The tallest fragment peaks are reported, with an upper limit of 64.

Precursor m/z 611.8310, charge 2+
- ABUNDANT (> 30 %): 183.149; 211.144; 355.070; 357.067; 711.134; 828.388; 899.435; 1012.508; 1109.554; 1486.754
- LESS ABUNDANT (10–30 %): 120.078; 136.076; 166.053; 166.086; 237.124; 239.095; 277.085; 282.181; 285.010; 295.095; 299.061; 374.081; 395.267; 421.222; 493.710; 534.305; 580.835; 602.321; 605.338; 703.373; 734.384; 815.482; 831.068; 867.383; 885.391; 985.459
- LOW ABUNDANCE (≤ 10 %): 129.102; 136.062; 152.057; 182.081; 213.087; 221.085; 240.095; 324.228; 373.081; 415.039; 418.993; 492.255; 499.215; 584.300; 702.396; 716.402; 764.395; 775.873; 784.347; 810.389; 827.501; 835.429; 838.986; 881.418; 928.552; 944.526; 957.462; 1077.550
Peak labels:
y1	166.053
y2	295.095
y7	828.388
y8	899.435
y9	1012.508
y10	1109.554
b2	211.144
b3	324.228
b4	395.267
b7	716.402
b8	815.482
b9	928.552
y2-H2O	277.085
y7-CH4SO	764.395
y7-H2O	810.389
y8-CH4SO	835.429
y8-H2O	881.418
a2	183.149
int PIA	282.181
int PSHV	421.222
int PSHVI	534.305
Candidate: LPIAPSHVIEM[Oxidation]
Assignment confidence: almost certain
PTMs: oxidation on M11
Formula: C55H91N13O16S
Share of listed intensity explained: 40%
Backbone bonds with an ion: 8 of 10
From protein: RNA-binding protein 33 (RBM33, Q96EV2)
Protein positions: 711-721
Taxon: Homo sapiens
Order not fixed by the main ion series: P5-H7

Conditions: This sample is of Homo sapiens origin. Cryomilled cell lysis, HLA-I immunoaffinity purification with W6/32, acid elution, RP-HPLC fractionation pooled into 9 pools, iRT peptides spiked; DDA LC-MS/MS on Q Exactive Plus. Recorded for this sample: strain: C1R.B*35:01; material: B-lymphoblastoid cells; genotype: transfected with HLA-B*35:01; treatment: uninfected; extract: HLA class I peptides immunopurified with W6/32 antibody; fraction: pool 3. These are peptides measured without any protease digest.